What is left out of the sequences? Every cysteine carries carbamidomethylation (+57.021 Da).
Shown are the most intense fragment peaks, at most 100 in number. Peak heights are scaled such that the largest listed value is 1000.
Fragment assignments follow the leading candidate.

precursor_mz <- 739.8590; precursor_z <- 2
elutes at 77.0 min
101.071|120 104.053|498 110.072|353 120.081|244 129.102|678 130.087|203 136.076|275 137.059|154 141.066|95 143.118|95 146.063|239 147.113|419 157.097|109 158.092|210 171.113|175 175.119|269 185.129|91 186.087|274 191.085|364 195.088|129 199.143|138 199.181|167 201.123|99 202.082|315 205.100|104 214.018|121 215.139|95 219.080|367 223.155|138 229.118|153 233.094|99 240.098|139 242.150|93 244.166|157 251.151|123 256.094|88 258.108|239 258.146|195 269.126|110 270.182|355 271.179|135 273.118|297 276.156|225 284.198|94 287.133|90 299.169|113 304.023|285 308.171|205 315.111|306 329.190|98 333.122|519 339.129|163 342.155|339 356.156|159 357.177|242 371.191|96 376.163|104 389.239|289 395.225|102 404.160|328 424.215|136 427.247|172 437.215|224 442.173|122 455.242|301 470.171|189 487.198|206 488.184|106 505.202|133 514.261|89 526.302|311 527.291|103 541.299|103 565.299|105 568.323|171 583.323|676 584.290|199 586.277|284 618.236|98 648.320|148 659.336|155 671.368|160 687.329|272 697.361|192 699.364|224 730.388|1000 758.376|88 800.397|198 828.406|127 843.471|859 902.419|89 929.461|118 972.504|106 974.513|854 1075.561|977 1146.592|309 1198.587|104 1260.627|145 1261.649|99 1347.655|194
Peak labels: 147.113: y1 | 276.156: y2 | 389.239: y3 | 526.302: y4 | 583.323: y5 | 730.388: y6 | 843.471: y7 | 974.513: y8 | 1075.561: y9 | 1146.592: y10 | 1260.627: y11 | 219.080: b2 | 333.122: b3 | 404.160: b4 | 505.202: b5 | 129.102: y1-H2O | 130.087: y1-NH3 | 258.146: y2-H2O | 315.111: b3-H2O | 487.198: b5-H2O | 488.184: b5-NH3 | 618.236: b6-H2O | 191.085: a2 | 376.163: a4 | 158.092: int(NA-CO) | 186.087: int(NA) | 195.088: int(GH) | 202.082: int(SN) | 205.100: int(TM-CO) | 223.155: int(HI-CO) | 233.094: int(TM) | 251.151: int(HI) | 269.126: int(NAT-H2O) | 273.118: int(SNA) | 287.133: int(NAT) | 308.171: int(GHI) | 342.155: int(FGH) | 437.215: int(GHIE) | 455.242: int(LFGH) | 104.053: imm M | 110.072: imm H | 120.081: imm F
Possible identities: {"MSNATMLFGHIEK": "near certain, 99%"}
Modified residues: none
Formula: C64H103N17O19S2
Precursor error: -1.6 ppm
Intensity explained: 61%
Backbone bonds with an ion: 11 of 12
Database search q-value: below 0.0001
Protein: Aminodeoxyfutalosine synthase (mqnE, A0AAI8MKL7)
Protein positions: 206-218
Measured neutral mass: 1477.703 Da
Residues the ladder does not order: M1-S2

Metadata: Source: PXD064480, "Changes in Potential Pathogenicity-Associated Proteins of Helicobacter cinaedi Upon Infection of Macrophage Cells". The sample originates from Helicobacter cinaedi CCUG 18818 = ATCC BAA-847. Sample details: strain: ATCC BAA-847. enzyme=trypsin. Acquisition was done on Q Exactive HF.